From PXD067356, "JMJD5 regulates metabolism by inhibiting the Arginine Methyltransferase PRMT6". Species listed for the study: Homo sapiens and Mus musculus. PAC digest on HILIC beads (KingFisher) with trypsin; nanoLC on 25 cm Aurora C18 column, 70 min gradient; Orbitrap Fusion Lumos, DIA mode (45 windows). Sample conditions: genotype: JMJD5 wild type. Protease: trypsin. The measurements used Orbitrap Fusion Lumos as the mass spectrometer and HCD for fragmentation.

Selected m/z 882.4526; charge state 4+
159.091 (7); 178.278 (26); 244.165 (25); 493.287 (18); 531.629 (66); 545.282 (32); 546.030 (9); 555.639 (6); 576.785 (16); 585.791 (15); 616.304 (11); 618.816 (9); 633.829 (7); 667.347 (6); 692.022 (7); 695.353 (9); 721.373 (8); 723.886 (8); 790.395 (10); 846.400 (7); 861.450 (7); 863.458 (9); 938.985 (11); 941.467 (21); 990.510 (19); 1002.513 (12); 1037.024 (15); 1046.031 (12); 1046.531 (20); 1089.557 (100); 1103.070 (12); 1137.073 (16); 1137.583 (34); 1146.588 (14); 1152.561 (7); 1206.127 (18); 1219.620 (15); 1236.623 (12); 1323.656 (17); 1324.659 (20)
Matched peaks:
y2 +PK: 244.17
y7: 863.46
y9 +PE: 1089.56
y9++: 545.28
y10 +F: 1236.62
y10++: 618.82
y11 +S: 1323.66
b6: 616.30
b9 +PLD: 941.47
b11++ +QT: 585.79
b16++: 861.45
b19++ +PGQ: 1002.51
b20++ +S: 1046.03
b23++ +LSF: 1219.62
b7-H2O: 695.35
b11-H2O: 1152.56
b11-H2O++: 576.79
b20-H2O++: 1037.02
b22-NH3++: 1137.58
b20++ isotope: 1046.53
y11 isotope: 1324.66
What it could be:
  GDSRSLPLDQTLPRQGPGQSLSFPENYQTLPK (0.90)
Mods: none
Formula: C154H244N44O51
Precursor error: -1.1 ppm
Bond coverage: 11 of 31
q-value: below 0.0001
Source protein: Pleckstrin homology domain-containing family A member 7 (PLEKHA7, Q6IQ23)
Protein's organism: Homo sapiens
Neutral mass: 3525.781 Da
Order not shown by the fragments: G1-L6, P7-D9, Q10-T11, L12-G16, P17-Q19, P24-E25, N26-L30, P31-K32